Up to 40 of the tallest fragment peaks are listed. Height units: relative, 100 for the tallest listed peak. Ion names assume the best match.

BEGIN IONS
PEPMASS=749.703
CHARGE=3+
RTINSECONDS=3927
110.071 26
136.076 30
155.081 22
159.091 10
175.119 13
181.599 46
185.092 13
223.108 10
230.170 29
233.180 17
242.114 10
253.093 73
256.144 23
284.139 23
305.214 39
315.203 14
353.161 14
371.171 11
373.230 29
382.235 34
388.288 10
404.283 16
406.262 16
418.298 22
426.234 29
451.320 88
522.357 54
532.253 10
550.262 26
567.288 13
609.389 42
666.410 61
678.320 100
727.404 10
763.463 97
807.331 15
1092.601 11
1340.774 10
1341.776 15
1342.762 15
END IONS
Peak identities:
* 451.32 = y(1) +K[TMTpro]
* 522.36 = y(2) +A
* 609.39 = y(3) +S
* 666.41 = y(4) +G
* 763.46 = y(5) +P
* 382.24 = y(5)^2
* 253.09 = b(2) +HD
* 550.26 = b(5) +PSL
* 678.32 = b(6) +Q
* 373.23 = y(5)-H2O^2
* 532.25 = b(5)-H2O
* 155.08 = internal PG
* 185.09 = internal PS
* 242.11 = internal PGS
* 256.14 = internal PW-CO
* 284.14 = internal PW
* 353.16 = internal PWS-H2O
* 371.17 = internal PWS
* 426.23 = internal PSLQ
* 110.07 = immonium H
* 136.08 = immonium Y
* 159.09 = immonium W
* 305.21 = tag ion
Sequences that fit:
* HDPSLQPWSASYDPGSAK[TMTpro] - 0.90
Theoretical neutral mass: 2246.0929 Da; Matched intensity: 75%; Bond coverage: 8 of 17; From protein: Carbonic anhydrase 3 (Ca3, P16015); Taxon: Mus musculus; Observed mass: 2246.087 Da

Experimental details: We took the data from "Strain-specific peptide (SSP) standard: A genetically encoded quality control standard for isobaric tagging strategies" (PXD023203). Sample organism: Mus musculus. The sample: material: liver; mixed channels: liver from 8 mouse strains (129S1/SvImJ, A/J, C57BL/6J, CAST/EiJ, NOD/ShiLtJ, NZO/HlLtJ, PWK/PhJ, WSB/EiJ). Digestion: trypsin. MS instrument: Orbitrap Eclipse | fragmentation: HCD.